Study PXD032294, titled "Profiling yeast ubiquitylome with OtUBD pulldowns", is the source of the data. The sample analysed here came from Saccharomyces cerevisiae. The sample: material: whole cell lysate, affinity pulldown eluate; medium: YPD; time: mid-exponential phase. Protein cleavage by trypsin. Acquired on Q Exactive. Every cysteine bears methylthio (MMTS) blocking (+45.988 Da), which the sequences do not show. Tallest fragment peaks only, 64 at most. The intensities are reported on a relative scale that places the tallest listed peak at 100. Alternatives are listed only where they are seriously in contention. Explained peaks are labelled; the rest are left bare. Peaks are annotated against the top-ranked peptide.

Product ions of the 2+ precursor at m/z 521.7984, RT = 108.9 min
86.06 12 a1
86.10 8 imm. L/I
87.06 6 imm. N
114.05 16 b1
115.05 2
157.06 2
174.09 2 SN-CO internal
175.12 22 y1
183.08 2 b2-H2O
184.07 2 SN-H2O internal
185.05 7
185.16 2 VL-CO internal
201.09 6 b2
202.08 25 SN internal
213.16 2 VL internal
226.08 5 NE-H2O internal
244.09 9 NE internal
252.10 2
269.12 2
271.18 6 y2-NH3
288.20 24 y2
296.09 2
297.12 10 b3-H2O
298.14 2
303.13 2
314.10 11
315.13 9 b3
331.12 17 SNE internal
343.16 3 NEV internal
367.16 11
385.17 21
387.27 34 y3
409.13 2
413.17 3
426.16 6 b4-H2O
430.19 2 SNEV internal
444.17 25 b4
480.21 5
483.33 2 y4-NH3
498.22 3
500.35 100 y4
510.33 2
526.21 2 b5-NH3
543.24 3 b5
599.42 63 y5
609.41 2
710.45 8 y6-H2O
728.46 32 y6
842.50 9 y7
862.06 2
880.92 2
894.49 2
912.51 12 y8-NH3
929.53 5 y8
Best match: (ac)-ASNEVLVLR (confidence 99%)
Theoretical neutral mass: 1041.5819 Da | Bonds covered: 8 of 8 | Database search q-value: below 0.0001 | Organism: Saccharomyces cerevisiae